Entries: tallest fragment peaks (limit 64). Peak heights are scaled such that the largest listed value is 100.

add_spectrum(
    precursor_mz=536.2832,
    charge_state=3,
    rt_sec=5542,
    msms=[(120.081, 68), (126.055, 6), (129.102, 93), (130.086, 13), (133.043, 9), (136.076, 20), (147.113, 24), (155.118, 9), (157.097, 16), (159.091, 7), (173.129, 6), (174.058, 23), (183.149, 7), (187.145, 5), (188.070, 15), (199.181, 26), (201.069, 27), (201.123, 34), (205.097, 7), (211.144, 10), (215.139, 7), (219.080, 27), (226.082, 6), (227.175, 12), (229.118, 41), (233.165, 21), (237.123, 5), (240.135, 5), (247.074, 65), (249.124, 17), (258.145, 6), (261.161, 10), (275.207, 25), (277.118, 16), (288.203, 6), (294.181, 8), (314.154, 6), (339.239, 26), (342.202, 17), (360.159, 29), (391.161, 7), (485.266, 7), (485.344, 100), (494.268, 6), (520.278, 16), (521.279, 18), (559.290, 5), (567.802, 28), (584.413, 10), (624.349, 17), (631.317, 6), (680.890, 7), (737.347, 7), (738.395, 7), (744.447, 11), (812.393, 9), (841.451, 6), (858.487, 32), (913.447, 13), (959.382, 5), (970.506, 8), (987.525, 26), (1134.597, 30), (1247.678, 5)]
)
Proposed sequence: MDLLFENC[Carbamidomethyl]VPLKK, probability 99%
Mods: carbamidomethylation on C8; Theoretical neutral mass: 1605.8259 Da; Matched intensity: 77%; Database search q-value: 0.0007; Taxon: Nematostella vectensis; Residues the ladder does not order: P10-L11
Annotation: {"120.081": "Imm-F", "129.102": "y1-H2O", "130.086": "y1-NH3", "133.043": "Imm-C(cam)", "147.113": "y1", "183.149": "PL-CO internal", "199.181": "LL-CO internal", "201.123": "DL-CO internal", "211.144": "PL internal", "219.080": "a2", "227.175": "LL internal", "229.118": "DL internal", "233.165": "LF-CO internal", "247.074": "b2", "249.124": "FE-CO internal", "261.161": "LF internal", "275.207": "y2", "277.118": "FE internal", "339.239": "PLK internal", "342.202": "DLL internal", "360.159": "b3", "391.161": "FEN internal", "485.266": "y8-H2O^2", "485.344": "y4", "494.268": "y8^2", "559.290": "y9-NH3^2", "567.802": "y9^2", "584.413": "y5", "624.349": "y10^2", "680.890": "y11^2", "738.395": "y12^2", "744.447": "y6", "858.487": "y7", "970.506": "y8-NH3", "987.525": "y8", "1134.597": "y9", "1247.678": "y10"}

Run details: Biological source: Nematostella vectensis. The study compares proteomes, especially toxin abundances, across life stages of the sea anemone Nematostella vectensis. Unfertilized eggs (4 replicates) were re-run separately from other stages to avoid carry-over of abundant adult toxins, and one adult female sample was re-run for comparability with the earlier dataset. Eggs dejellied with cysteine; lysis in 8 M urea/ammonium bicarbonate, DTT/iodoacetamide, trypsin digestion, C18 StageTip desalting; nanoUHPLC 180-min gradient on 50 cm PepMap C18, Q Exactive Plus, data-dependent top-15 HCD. Digestion was done with trypsin. The fragments were produced by HCD.